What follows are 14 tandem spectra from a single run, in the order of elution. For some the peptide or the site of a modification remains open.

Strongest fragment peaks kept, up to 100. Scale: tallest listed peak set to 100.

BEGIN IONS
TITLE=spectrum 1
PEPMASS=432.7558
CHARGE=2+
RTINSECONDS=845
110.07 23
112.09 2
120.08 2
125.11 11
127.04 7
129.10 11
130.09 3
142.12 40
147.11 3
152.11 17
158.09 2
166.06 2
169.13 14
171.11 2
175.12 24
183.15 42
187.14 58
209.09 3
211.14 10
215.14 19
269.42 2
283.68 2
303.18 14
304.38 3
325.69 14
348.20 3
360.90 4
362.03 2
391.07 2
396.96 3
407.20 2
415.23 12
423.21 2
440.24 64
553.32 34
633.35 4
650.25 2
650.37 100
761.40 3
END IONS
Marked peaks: 175.12 y1; 303.18 y2; 440.24 y3; 553.32 y4; 650.37 y5; 325.69 y5^2; 215.14 b2; 158.09 y1-NH3; 423.21 y3-NH3; 633.35 y5-NH3; 187.14 a2; 183.15 PL-CO internal; 211.14 PL internal; 348.20 PLH internal; 110.07 H immonium; 112.09 R-NH3 immonium
First choice: LTPLHQR
Posterior probability: 0.85
Lower-ranked matches: something unlisted (0.15)

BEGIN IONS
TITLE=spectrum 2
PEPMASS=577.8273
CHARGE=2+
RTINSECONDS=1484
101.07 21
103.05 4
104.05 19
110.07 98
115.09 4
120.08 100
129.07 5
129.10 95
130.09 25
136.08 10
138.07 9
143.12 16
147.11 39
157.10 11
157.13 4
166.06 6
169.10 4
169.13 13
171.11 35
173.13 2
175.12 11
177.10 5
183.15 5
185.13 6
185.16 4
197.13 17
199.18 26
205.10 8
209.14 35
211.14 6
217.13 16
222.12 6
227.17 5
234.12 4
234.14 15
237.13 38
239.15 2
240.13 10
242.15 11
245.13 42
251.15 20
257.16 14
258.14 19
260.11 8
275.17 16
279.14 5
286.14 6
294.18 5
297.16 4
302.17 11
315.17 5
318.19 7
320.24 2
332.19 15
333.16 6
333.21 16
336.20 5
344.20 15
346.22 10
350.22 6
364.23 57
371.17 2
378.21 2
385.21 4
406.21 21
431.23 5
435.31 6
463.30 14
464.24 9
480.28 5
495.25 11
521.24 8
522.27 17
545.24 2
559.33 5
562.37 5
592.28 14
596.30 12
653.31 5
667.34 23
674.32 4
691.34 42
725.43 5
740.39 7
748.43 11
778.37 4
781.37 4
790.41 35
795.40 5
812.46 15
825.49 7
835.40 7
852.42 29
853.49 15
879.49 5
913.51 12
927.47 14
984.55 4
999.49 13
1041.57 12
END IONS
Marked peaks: 147.11 y1; 275.17 y2; 406.21 y3; 521.24 y4; 592.28 y5; 691.34 y6; 790.41 y7; 927.47 y8; 464.24 y8^2; 227.17 b2; 364.23 b3; 463.30 b4; 562.37 b5; 748.43 b7; 129.10 y1-H2O; 130.09 y1-NH3; 257.16 y2-H2O; 258.14 y2-NH3; 674.32 y6-NH3; 346.22 b3-H2O; 199.18 a2; 435.31 a4; 286.14 VAD internal; 336.20 HVV internal; 350.22 LHV internal; 385.21 VVAD internal; 101.07 Q immonium; 104.05 M immonium; 110.07 H immonium
First choice: ILHVVADMQK picked at isotope +1
Posterior probability: 0.90

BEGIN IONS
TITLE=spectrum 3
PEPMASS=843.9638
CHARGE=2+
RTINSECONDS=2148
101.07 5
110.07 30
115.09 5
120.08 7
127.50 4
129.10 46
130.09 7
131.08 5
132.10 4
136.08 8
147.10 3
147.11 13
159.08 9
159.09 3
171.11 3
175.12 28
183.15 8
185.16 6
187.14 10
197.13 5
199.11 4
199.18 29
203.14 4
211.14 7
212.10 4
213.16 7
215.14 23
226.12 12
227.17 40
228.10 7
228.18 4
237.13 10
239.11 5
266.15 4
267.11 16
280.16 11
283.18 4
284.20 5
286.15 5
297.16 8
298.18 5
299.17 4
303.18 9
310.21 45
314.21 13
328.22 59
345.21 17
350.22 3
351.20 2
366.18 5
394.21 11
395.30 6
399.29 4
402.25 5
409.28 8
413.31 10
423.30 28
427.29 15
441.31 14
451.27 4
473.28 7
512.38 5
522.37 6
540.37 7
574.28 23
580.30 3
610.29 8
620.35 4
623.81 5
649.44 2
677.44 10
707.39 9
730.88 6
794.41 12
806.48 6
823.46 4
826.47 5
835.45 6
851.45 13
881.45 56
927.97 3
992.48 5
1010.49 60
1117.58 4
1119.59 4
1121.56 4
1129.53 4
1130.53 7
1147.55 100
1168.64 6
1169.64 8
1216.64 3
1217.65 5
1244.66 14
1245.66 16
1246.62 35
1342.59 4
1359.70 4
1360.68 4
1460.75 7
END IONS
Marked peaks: 175.12 y1; 303.18 y2; 402.25 y3; 473.28 y4; 620.35 y5; 707.39 y6; 794.41 y7; 1460.75 y13; 730.88 y13^2; 227.17 b2; 314.21 b3; 427.29 b4; 286.15 y2-NH3; 409.28 b4-H2O; 199.18 a2; 399.29 a4; 835.45 precursor-NH3^2; 350.22 LVH internal; 366.18 VHE internal; 101.07 Q immonium; 110.07 H immonium; 120.08 F immonium
First choice: LLSLVHETSSFAVQR
Posterior probability: 0.98

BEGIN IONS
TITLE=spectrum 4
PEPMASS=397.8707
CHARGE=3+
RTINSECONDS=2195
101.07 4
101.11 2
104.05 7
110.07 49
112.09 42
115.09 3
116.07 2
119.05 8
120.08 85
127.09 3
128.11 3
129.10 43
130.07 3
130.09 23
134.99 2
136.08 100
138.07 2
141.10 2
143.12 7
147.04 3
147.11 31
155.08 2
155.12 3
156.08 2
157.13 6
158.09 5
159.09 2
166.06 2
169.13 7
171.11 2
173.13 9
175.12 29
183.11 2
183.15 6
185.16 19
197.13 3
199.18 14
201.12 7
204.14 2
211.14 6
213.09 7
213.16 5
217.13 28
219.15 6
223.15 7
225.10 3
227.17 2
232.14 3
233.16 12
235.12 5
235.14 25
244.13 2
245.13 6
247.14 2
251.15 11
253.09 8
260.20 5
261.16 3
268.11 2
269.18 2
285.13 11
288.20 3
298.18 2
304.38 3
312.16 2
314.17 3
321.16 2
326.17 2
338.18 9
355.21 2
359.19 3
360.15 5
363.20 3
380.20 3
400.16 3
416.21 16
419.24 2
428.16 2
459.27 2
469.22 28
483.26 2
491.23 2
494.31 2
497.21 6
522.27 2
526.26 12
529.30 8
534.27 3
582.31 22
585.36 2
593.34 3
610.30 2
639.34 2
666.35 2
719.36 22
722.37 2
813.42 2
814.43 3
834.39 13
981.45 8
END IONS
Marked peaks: -
First choice: no peptide assigned

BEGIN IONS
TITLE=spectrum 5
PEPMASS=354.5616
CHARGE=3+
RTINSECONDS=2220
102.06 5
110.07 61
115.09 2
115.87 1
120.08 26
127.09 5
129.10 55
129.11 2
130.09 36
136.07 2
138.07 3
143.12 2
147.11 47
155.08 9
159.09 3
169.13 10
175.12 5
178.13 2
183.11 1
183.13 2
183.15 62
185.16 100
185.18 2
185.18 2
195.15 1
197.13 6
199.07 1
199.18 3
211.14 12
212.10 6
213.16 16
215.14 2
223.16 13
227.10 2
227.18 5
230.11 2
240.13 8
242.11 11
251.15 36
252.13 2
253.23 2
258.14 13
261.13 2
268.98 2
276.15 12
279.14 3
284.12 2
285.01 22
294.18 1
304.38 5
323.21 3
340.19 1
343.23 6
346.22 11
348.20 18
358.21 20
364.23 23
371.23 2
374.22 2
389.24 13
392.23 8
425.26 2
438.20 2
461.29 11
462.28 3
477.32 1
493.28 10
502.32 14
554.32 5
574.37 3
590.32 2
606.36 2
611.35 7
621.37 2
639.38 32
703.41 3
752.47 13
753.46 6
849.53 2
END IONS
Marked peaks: 147.11 y1; 276.15 y2; 389.24 y3; 502.32 y4; 639.38 y5; 752.47 y6; 425.26 y7^2; 213.16 b2; 129.10 y1-H2O; 130.09 y1-NH3; 258.14 y2-H2O; 371.23 y3-H2O; 621.37 y5-H2O; 195.15 b2-H2O; 185.16 a2; 183.15 LP-CO internal; 199.18 LL-CO internal; 211.14 LP internal; 223.16 LH-CO internal; 227.18 LL internal; 251.15 LH internal; 348.20 PLH internal; 364.23 LHL internal; 461.29 LPLH internal; 477.32 LHLL internal; 493.28 HLLE internal; 574.37 PLHLL internal; 703.41 PLHLLE internal; 102.06 E immonium; 110.07 H immonium
First choice: VLPLHLLEK
Posterior probability: 0.99

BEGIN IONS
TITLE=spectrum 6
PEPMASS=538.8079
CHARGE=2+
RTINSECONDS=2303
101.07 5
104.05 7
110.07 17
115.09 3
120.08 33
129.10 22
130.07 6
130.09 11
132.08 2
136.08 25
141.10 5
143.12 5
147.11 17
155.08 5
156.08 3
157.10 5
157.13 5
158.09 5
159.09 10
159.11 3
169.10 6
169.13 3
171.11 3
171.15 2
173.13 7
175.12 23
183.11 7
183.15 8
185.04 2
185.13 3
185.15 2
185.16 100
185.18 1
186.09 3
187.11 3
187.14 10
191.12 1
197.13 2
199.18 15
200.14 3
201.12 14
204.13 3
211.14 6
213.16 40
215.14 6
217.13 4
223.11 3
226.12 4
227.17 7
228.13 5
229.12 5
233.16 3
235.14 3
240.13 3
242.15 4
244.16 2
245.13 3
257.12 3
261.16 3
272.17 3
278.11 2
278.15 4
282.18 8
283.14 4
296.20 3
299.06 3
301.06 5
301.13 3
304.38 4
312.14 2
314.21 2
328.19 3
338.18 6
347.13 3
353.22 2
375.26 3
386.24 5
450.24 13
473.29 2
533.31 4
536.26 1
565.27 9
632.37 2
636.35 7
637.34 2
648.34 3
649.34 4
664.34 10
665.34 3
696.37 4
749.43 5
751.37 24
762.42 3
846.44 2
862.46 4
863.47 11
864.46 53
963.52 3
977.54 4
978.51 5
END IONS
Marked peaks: 175.12 y1; 450.24 y3; 565.27 y4; 283.14 y4^2; 664.34 y5; 751.37 y6; 864.46 y7; 977.54 y8; 213.16 b2; 158.09 y1-NH3; 846.44 y7-H2O; 185.16 a2; 159.11 SV-CO internal; 169.10 SV-H2O internal; 173.13 LS-CO internal; 183.11 LS-H2O internal; 187.11 SV internal; 199.18 LL-CO internal; 201.12 LS internal; 227.17 LL internal; 296.20 LLS-H2O internal; 314.21 LLS internal; 101.07 Q immonium; 120.08 F immonium
First choice: VLLSVDQFR
Posterior probability: 0.95

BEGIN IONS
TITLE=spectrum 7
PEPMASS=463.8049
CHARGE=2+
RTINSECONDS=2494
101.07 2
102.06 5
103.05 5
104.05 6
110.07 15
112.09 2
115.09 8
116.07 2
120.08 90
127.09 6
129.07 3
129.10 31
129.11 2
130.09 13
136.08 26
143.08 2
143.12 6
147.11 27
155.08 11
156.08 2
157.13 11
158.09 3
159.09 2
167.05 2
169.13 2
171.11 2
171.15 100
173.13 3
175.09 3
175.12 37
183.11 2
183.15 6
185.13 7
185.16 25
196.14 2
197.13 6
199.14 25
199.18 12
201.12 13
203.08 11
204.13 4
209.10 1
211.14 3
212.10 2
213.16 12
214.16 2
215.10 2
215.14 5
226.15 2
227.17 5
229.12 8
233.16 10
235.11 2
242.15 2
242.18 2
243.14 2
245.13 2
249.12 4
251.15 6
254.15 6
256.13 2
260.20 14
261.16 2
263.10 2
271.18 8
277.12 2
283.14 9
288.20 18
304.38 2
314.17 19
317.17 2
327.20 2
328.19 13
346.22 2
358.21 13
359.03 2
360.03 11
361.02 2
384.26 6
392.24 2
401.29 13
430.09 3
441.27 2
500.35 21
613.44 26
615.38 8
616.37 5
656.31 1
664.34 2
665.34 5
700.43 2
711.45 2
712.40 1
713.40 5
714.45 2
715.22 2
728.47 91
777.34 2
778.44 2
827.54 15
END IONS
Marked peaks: 175.12 y1; 288.20 y2; 401.29 y3; 500.35 y4; 613.44 y5; 728.47 y6; 827.54 y7; 199.14 b2; 314.17 b3; 158.09 y1-NH3; 271.18 y2-NH3; 384.26 y3-NH3; 171.15 a2; 185.16 LV-CO internal; 199.18 LL-CO internal; 201.12 DL-CO internal; 213.16 LV internal; 215.10 VD internal; 227.17 LL internal; 229.12 DL internal; 328.19 VDL internal; 441.27 DLVL internal; 112.09 R-NH3 immonium; 129.11 R immonium
First choice: VVDLVLLR
Posterior probability: 0.98

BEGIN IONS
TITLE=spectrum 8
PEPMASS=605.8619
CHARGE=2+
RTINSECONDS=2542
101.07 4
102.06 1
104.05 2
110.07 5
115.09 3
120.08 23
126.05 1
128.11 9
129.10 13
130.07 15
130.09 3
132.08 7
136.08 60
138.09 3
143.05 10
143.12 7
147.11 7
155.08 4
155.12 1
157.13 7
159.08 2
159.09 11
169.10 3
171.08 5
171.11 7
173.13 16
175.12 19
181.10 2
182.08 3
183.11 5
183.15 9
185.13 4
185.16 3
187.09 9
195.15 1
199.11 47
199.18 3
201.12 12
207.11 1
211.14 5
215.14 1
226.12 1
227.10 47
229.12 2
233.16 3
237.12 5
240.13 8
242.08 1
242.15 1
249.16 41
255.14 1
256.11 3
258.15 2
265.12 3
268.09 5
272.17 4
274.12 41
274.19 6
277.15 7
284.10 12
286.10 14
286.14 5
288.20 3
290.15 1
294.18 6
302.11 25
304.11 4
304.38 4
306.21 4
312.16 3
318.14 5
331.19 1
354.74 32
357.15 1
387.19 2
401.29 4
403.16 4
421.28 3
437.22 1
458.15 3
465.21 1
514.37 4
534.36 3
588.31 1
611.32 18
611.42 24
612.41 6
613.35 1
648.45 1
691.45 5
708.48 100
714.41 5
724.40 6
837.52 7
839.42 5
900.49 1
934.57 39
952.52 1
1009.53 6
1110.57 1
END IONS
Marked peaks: 175.12 y1; 288.20 y2; 401.29 y3; 514.37 y4; 611.42 y5; 306.21 y5^2; 708.48 y6; 354.74 y6^2; 837.52 y7; 934.57 y8; 277.15 b2; 691.45 y6-NH3; 249.16 a2; 421.28 PPLL internal; 534.36 PPLLI internal; 102.06 E immonium; 136.08 Y immonium
First choice: LYPEPPLLIR
Posterior probability: 0.98

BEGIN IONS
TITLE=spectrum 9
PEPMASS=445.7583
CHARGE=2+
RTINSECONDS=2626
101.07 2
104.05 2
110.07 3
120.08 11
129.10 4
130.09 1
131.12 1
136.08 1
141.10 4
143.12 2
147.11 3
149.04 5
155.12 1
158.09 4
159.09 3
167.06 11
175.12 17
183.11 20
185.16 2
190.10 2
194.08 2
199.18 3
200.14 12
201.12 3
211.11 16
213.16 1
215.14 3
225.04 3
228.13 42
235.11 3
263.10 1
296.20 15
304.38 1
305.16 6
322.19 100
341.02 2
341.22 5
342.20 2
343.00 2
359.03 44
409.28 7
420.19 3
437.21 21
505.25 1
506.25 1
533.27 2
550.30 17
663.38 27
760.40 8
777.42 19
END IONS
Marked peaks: -
First choice: none found

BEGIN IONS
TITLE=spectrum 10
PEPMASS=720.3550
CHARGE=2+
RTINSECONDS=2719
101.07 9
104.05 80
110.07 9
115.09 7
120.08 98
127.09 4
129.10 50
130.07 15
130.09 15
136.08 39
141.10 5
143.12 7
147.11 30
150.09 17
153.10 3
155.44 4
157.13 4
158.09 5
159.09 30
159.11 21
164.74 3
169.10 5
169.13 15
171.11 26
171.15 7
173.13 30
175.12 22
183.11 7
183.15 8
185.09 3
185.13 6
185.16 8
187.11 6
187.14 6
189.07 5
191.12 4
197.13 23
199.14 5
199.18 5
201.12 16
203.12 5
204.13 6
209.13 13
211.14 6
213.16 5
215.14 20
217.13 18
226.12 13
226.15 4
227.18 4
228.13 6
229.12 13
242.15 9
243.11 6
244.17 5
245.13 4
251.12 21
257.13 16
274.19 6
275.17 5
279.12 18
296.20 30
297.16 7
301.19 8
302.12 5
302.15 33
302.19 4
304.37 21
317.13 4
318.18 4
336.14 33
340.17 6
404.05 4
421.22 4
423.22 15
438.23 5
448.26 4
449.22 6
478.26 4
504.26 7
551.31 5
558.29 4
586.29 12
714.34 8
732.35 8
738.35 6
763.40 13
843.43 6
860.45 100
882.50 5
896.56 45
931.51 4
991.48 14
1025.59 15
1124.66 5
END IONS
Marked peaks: 147.11 y1; 275.17 y2; 438.23 y3; 551.31 y4; 763.40 y6; 860.45 y7; 991.48 y8; 171.11 b2; 302.15 b3; 449.22 b4; 129.10 y1-H2O; 130.09 y1-NH3; 843.43 y7-NH3; 153.10 b2-H2O; 143.12 a2; 421.22 a4; 336.14 GMF internal; 423.22 PPDL internal; 714.34 PPDLYQ internal; 101.07 Q immonium; 104.05 M immonium; 120.08 F immonium; 136.08 Y immonium
First choice: IGMFMPPDLYQK
Posterior probability: 0.98

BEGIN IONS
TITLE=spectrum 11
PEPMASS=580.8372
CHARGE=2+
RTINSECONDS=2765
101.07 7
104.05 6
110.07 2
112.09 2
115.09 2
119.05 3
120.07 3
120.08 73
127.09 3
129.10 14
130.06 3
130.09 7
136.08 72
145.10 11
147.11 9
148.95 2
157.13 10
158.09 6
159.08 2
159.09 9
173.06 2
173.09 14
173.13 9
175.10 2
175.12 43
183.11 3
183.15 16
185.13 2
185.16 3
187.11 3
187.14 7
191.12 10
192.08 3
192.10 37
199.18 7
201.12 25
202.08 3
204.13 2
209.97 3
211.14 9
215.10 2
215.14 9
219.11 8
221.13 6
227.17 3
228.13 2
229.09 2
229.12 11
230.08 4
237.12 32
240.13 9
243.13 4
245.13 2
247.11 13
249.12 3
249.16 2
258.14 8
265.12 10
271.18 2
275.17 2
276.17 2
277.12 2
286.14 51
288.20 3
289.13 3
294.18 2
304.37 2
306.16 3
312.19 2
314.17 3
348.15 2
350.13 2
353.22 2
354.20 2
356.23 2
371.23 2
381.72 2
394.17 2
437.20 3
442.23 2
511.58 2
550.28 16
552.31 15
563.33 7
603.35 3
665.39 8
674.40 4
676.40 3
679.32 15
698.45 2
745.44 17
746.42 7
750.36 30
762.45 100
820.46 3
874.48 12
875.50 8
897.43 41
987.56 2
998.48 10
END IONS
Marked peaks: 175.12 y1; 288.20 y2; 552.31 y4; 665.39 y5; 762.45 y6; 381.72 y6^2; 173.06 b2; 286.14 b3; 158.09 y1-NH3; 271.18 y2-NH3; 258.14 a3; 294.18 PIT-H2O internal; 312.19 PIT internal; 112.09 R-NH3 immonium; 136.08 Y immonium
First choice: GDLLPITYLR
Posterior probability: 0.85
Lower-ranked matches: something unlisted (0.15)

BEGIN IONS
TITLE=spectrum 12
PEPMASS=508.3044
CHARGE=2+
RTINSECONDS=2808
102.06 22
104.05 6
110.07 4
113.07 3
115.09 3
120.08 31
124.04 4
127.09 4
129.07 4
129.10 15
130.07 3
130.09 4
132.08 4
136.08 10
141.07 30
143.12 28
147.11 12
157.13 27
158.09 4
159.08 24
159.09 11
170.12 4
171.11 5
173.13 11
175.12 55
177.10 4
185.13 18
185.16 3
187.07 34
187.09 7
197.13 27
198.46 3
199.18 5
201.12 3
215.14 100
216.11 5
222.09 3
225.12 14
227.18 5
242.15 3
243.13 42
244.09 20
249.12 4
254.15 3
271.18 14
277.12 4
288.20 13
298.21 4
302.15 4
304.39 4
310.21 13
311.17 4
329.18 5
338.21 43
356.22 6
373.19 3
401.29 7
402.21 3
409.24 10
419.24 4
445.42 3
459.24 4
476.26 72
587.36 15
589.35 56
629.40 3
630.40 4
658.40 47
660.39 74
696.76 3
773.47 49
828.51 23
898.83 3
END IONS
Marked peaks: 175.12 y1; 288.20 y2; 419.24 y3; 476.26 y4; 589.35 y5; 660.39 y6; 773.47 y7; 243.13 b2; 356.22 b3; 158.09 y1-NH3; 271.18 y2-NH3; 402.21 y3-NH3; 459.24 y4-NH3; 225.12 b2-H2O; 338.21 b3-H2O; 409.24 b4-H2O; 102.06 a1; 215.14 a2; 143.12 LG-CO internal; 157.13 LA-CO internal; 171.11 LG internal; 185.13 LA internal; 199.18 LL-CO internal; 227.18 LL internal; 242.15 ALG internal; 298.21 LLA internal; 302.15 LGM internal; 373.19 ALGM internal; 104.05 M immonium
First choice: ELLALGMLR
Posterior probability: 0.99

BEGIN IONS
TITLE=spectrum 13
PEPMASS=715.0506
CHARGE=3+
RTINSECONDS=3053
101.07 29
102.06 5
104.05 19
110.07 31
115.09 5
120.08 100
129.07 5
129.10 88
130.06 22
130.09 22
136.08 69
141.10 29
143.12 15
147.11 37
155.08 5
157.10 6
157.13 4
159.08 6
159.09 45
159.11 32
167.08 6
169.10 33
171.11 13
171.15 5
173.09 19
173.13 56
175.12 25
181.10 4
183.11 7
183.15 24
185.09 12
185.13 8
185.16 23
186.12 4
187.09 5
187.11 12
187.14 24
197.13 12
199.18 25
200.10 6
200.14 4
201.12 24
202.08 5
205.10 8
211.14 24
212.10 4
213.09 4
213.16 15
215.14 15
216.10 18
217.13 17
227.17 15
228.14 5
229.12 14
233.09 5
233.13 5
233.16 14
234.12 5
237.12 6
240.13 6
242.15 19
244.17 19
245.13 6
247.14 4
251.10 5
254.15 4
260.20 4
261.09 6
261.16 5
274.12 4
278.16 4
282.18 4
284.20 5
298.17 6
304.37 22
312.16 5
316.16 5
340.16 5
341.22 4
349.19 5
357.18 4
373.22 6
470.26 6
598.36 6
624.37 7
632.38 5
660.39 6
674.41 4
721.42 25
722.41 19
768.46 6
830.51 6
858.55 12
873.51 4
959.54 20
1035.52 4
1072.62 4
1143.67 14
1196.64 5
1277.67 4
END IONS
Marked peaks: -
First choice: unassigned

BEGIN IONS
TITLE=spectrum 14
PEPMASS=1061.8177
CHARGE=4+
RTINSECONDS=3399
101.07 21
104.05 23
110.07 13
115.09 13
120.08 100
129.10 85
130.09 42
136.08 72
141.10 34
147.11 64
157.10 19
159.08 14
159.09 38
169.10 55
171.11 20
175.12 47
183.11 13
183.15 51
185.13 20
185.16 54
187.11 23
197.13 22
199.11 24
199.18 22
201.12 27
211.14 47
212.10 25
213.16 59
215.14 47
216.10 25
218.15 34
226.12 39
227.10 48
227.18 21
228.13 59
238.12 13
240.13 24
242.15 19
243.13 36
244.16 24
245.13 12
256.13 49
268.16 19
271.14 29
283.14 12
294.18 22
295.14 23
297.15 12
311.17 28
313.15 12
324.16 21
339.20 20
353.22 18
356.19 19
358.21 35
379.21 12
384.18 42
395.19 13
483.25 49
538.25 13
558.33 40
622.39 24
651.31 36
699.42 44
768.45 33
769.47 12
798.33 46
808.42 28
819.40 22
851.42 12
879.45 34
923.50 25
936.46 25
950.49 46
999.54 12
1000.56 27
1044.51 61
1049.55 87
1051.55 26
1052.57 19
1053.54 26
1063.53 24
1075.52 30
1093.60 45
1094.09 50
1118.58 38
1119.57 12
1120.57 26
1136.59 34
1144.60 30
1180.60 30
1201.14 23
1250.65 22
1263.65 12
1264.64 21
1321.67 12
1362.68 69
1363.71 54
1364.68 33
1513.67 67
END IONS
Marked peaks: 147.11 y1; 218.15 y2; 622.39 y5; 923.50 y8; 1052.57 y9; 1180.60 y10; 1093.60 y19^2; 243.13 b2; 808.42 b7; 879.45 b8; 950.49 b9; 1049.55 b10; 1136.59 b11; 1362.68 b13; 129.10 y1-H2O; 130.09 y1-NH3; 201.12 y2-NH3; 1118.58 b11-H2O; 215.14 a2; 216.10 ASG internal; 228.13 GAV internal; 238.12 PAS-H2O internal; 242.15 AAV internal; 256.13 PAS internal; 313.15 PASG internal; 324.16 PEP internal; 358.21 PLF internal; 379.21 VHAA internal; 384.18 PASGA internal; 395.19 PEPA internal; 483.25 PASGAV internal; 558.33 PLFLS internal; 101.07 Q immonium; 110.07 H immonium; 120.08 F immonium; 136.08 Y immonium
First choice: LETDLVHAAVSPEPASGAVLTPLFLSTTFVQESVDKYLAK
Posterior probability: 0.90

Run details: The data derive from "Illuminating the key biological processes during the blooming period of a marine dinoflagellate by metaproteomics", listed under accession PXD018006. Organism(s): Prorocentrum donghaiense. Metaproteomic comparison of field-collected cells of the bloom-forming marine dinoflagellate Prorocentrum donghaiense at non-bloom, mid-bloom and late-bloom stages, asking how high biomass growth is sustained under low CO2 and inorganic nutrients. The deposited runs appear to be high-pH fractions of peptide samples. Recorded for this sample: material: cells (field phytoplankton); setting: coastal sea, dinoflagellate bloom area; extract: tryptic peptides, high-pH reversed-phase fraction. The peptides result from digestion with trypsin. Which instrument and fragmentation? Q Exactive HF and HCD.